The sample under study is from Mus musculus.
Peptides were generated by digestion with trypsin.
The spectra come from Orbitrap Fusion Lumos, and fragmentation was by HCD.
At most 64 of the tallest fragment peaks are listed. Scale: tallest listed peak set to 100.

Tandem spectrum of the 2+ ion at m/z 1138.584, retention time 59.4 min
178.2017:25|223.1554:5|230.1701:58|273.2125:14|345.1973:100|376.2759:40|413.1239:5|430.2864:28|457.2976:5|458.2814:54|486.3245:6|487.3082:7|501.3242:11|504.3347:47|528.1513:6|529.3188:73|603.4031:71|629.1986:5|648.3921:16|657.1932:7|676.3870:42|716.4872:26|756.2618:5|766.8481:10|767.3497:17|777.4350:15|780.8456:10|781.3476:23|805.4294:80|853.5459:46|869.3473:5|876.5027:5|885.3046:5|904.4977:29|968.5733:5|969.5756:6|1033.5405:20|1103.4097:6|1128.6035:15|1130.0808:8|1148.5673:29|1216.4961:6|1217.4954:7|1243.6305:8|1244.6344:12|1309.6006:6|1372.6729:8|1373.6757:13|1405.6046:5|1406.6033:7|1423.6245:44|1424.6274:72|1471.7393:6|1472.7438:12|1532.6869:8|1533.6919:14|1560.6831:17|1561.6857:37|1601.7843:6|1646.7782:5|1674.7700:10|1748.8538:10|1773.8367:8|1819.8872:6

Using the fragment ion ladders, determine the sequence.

For precursor m/z 1138.584 and charge 2+: neutral mass 2275.153 Da.

Starting from water plus a proton (19.018), the y series reads from the C-terminus:
y1 376.2759: +357.2581 = K(+229.16)
y2 504.3347: +128.0588 = Q
y3 603.4031: +99.0684 = V
y4 716.4872: +113.0841 = L/I
y5 853.5459: +137.0587 = H
y6 968.5733: +115.0274 = D
y7 1128.6035: +160.0302 = C(+57.02)
y8 1243.6305: +115.0270 = D
y9 1372.6729: +129.0424 = E
y10 1471.7393: +99.0664 = V
MH+ minus the last y ion: 804.42 = a stretch of undetermined residues

b series | from N-terminus | start H+ (1.007):
b1 345.1973: +344.1900 = D with the terminal +229.16
b2 458.2814: +113.0841 = L/I
b3 529.3188: +71.0374 = A
b4 676.3870: +147.0682 = F
b5 805.4294: +129.0424 = E
b6 904.4977: +99.0683 = V
b7 1033.5405: +129.0428 = E
b8 1148.5673: +115.0268 = D
b10 1423.6245: +275.0572 = a gap consistent with C(+57.02) + D
b11 1560.6831: +137.0586 = H

So the match is (tmt)-DIAFEVEDC(cam)DHIVQK(tmt), and its mass works out to 2275.156 Da. The masses do not tell L from I, so that choice is not read from the ladders.

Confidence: 0.99
Assigned peaks:
230.1701: intact tag
345.1973: b1
376.2759: y1
413.1239: internal C(cam)DH
430.2864: a2
458.2814: b2
486.3245: y2-H2O
487.3082: y2-NH3
501.3242: a3
504.3347: y2
528.1513: internal DC(cam)DH
529.3188: b3
603.4031: y3
648.3921: a4
676.3870: b4
716.4872: y4
777.4350: a5
780.8456: b11 2+
805.4294: b5
853.5459: y5
876.5027: a6
904.4977: b6
968.5733: y6
969.5756: y6 isotope
1033.5405: b7
1128.6035: y7
1130.0808: precursor-NH3 2+
1148.5673: b8
1243.6305: y8
1244.6344: y8 isotope
1372.6729: y9
1373.6757: y9 isotope
1405.6046: b10-H2O
1406.6033: b10-H2O isotope
1423.6245: b10
1424.6274: b10 isotope
1471.7393: y10
1532.6869: a11
1533.6919: a11 isotope
1560.6831: b11